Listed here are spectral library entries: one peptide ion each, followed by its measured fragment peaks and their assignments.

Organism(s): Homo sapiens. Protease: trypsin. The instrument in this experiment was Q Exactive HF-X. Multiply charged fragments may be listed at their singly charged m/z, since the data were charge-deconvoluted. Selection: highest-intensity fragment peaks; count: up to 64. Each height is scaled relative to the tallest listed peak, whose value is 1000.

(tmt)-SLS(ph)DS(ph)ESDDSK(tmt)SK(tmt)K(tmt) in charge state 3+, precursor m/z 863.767
110.0713 (16)
157.1328 (34)
158.1298 (22)
158.1361 (50)
159.1331 (48)
175.1190 (41)
175.1564 (36)
176.1597 (59)
188.1597 (22)
230.1704 (238) intact tag
248.1811 (16)
294.2177 (16)
317.2025 (65) b1
376.2757 (35) y1
402.2916 (18) a2
430.2860 (42) b2
499.3081 (37) b3-H3PO4
559.4340 (17)
614.3354 (67) b4-H3PO4
632.3453 (18)
644.3474 (18)
712.3125 (13) b4
820.5671 (23) y3
865.4364 (17)
1014.4586 (20)
1032.4662 (14)
1107.7301 (40)
1129.4862 (34)
1147.4943 (19)
1249.6044 (15)
1264.8564 (252) y5
1344.8470 (14)
1379.8834 (109) y6
1459.8755 (14)
1494.9128 (14) y7
1581.9440 (39) y8
1710.9855 (25) y9
1780.0070 (73) y10-H3PO4
1878.0048 (16)
1895.0374 (26) y11-H3PO4
1964.0562 (42)
2036.0773 (17)
2061.0515 (14)
2079.0813 (18)
2164.1721 (36)
2200.1780 (22)
2218.1902 (132)
2235.2058 (417)
2247.1938 (14)
2253.2185 (124)
2264.2039 (42)
2333.1860 (28)
2357.3132 (18)
2364.3350 (33)
2375.3245 (179)
2393.3357 (1000)
2411.3459 (410)
2428.3521 (19)
2473.3037 (53)
2491.3132 (216)
2509.3213 (38)
2903.4653 (24)
2921.4773 (19)
2931.4612 (21)
Match confidence: 98%